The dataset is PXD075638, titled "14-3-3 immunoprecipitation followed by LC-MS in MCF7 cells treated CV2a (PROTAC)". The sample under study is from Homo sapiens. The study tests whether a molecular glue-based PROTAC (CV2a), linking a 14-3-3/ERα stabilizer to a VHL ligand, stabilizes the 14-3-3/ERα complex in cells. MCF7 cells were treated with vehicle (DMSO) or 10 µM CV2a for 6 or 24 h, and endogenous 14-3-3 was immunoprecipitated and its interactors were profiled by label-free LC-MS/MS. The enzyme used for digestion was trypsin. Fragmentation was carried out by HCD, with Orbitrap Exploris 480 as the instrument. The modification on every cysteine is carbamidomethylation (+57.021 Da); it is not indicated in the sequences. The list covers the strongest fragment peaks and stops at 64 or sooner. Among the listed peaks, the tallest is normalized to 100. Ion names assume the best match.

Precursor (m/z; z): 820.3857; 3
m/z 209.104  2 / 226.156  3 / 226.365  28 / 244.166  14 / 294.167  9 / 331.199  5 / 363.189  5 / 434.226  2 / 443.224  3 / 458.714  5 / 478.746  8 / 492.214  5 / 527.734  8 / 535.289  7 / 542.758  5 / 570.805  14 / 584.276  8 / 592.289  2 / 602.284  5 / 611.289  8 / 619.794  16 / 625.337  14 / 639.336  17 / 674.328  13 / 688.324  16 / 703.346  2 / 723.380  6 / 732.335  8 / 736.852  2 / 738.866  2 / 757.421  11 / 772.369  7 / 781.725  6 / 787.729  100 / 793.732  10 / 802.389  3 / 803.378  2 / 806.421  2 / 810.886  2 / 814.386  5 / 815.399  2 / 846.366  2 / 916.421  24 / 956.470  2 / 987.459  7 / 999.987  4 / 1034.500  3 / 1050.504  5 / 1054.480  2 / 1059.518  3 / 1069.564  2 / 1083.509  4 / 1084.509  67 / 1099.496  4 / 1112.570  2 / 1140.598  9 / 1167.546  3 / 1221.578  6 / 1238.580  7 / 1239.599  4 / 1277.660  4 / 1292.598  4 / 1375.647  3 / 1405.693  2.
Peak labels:
244.166 y2 +PK
331.199 y3 +S
732.335 y7
916.421 y9 +PS
458.714 y9^2
987.459 y10 +A
1084.509 y11 +P
542.758 y11^2
1221.578 y12 +H
611.289 y12^2
1292.598 y13 +A
1405.693 y14 +L
703.346 y14^2
738.866 y15^2 +A
999.987 y20^2
294.167 b2 +RH
846.366 b7
492.214 b8^2 +H
527.734 b9^2 +A
1167.546 b10 +L
584.276 b10^2
1238.580 b11 +A
619.794 b11^2
1375.647 b12 +H
688.324 b12^2
736.852 b13^2 +P
772.369 b14^2 +A
226.156 y2-H2O
602.284 y12-H2O^2
1034.500 y21-H3PO4^2
363.189 b3-H3PO4
434.226 b4-H3PO4
443.224 b8-H3PO4^2
478.746 b9-H3PO4^2
1069.564 b10-H3PO4
535.289 b10-H3PO4^2
1140.598 b11-H3PO4
570.805 b11-H3PO4^2
1277.660 b12-H3PO4
639.336 b12-H3PO4^2
723.380 b14-H3PO4^2
1059.518 b21-H3PO4^2
1099.496 b21-H2O^2
787.729 prec-H3PO4^3
814.386 prec-H2O^3
209.104 internal HA
Peptide: RHS(ph)ASNLHALAHPAPSPGSCSPK
Probability correct: 0.85
Next best: RHSAS(ph)NLHALAHPAPSPGSCSPK [0.10]
Molecular formula: C100H160N35O34PS | Theoretical neutral mass: 2458.1325 Da | Precursor mass error: +1.1 ppm | Bond coverage: 13 of 22 | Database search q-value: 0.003 | Source protein: mRNA decay activator protein ZFP36L2 (ZFP36L2, P47974) | Protein positions: 55-77 | Protein's organism: Homo sapiens